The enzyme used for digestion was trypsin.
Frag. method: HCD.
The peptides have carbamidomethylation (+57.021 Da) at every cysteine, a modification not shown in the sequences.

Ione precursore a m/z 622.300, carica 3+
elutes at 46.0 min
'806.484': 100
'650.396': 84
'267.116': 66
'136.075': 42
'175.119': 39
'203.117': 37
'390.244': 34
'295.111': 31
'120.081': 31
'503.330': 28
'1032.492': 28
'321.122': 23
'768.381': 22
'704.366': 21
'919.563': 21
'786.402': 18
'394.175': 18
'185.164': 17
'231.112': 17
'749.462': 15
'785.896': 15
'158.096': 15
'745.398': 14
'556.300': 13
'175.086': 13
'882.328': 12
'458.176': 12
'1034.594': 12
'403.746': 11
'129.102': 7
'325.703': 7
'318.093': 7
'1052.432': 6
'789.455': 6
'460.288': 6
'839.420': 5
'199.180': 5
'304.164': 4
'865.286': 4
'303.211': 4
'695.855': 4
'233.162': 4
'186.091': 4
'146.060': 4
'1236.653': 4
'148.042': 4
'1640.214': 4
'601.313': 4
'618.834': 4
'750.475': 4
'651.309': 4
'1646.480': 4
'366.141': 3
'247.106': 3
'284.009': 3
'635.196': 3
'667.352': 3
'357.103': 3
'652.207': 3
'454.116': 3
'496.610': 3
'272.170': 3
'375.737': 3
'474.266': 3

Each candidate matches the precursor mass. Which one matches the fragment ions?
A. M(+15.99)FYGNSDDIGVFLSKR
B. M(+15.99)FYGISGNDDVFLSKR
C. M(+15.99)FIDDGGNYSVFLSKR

Option: A; peptide: M(+15.99)FYGNSDDIGVFLSKR. For the b and y ions, the match counts are 18 for A, 11 for B and 9 for C.

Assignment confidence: confident
Fragment assignments: y1 = 175.119, y2 = 303.211, y3 = 390.244, y4 = 503.330, y5 = 650.396, y5^2 = 325.703, y6 = 749.462, y7 = 806.484, y7^2 = 403.746, y8 = 919.563, y8^2 = 460.288, y9 = 1034.594, y11 = 1236.653, y11^2 = 618.834, y13^2 = 704.366, y14^2 = 785.896, b2 = 295.111, b3 = 458.176, y7-NH3 = 789.455, y13-NH3^2 = 695.855, b2-CH4SO = 231.112, b3-CH4SO = 394.175, b8-CH4SO = 882.328, b10-CH4SO = 1052.432, a2 = 267.116, GVF internal = 304.164, SDD internal = 318.093, imm(F) = 120.081, imm(Y) = 136.075, y14^2 iso1 = 786.402